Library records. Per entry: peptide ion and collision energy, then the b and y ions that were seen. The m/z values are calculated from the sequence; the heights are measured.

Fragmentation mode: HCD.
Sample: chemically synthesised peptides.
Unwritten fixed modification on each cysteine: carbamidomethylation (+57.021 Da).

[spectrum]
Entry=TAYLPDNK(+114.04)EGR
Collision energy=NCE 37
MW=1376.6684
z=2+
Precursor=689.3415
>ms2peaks
173.09 | 19 b(2)
175.12 | 7 y(1)
232.14 | 6 y(2)
336.16 | 24 b(3)
361.18 | 3 y(3)
465.23 | 17 y(7)^2
521.77 | 2 y(8)^2
603.32 | 4 y(4)
717.36 | 28 y(5)
832.39 | 10 y(6)
929.44 | 100 y(7)
1042.53 | 11 y(8)
1205.59 | 6 y(9)

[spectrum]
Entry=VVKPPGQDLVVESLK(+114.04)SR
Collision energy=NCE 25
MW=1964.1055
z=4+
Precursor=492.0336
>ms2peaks
175.12 | 6 y(1)
199.14 | 39 b(2)
252.65 | 6 y(3)^2
262.15 | 43 y(2)
309.19 | 12 y(4)^2
327.24 | 3 b(3)
352.71 | 27 y(5)^2
353.72 | 3 b(7)^2
411.23 | 14 b(8)^2
417.23 | 10 y(6)^2
424.29 | 2 b(4)
466.76 | 25 y(7)^2
467.77 | 33 b(9)^2
504.29 | 100 y(3)
516.30 | 10 y(8)^2
517.31 | 27 b(10)^2
546.97 | 18 y(14)^3
566.84 | 11 b(11)^2
568.66 | 2 b(15)^3
572.84 | 3 y(9)^2
589.66 | 63 y(15)^3
617.37 | 35 y(4)
622.69 | 17 y(16)^3
631.36 | 5 b(12)^2
674.88 | 4 b(13)^2
704.40 | 92 y(5)
706.42 | 8 b(7)
771.42 | 8 y(13)^2
819.94 | 45 y(14)^2
821.45 | 13 b(8)
833.45 | 71 y(6)
932.52 | 32 y(7)
933.53 | 13 y(16)^2
934.54 | 38 b(9)
1031.58 | 4 y(8)
1033.60 | 15 b(10)

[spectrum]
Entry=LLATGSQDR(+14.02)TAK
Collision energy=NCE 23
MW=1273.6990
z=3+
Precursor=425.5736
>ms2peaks
147.11 | 1 y(1)
227.18 | 10 b(2)
438.73 | 7 y(8)^2
489.25 | 16 y(9)^2
524.77 | 100 y(10)^2
581.31 | 23 y(11)^2
732.40 | 1 y(6)
876.45 | 3 y(8)

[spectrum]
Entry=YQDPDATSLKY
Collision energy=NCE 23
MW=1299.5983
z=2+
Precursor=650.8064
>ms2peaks
182.08 | 3 y(1)
292.13 | 60 b(2)
310.18 | 10 y(2)
407.16 | 41 b(3)
423.26 | 2 y(3)
447.73 | 2 y(8)^2
505.25 | 3 y(9)^2
510.29 | 6 y(4)
560.27 | 7 b(10)^2
569.27 | 10 y(10)^2
611.34 | 5 y(5)
619.24 | 2 b(5)
690.27 | 3 b(6)
791.32 | 3 b(7)
797.40 | 3 y(7)
878.35 | 2 b(8)
894.46 | 67 y(8)
991.44 | 11 b(9)
1009.48 | 100 y(9)
1119.53 | 1 b(10)
1137.54 | 4 y(10)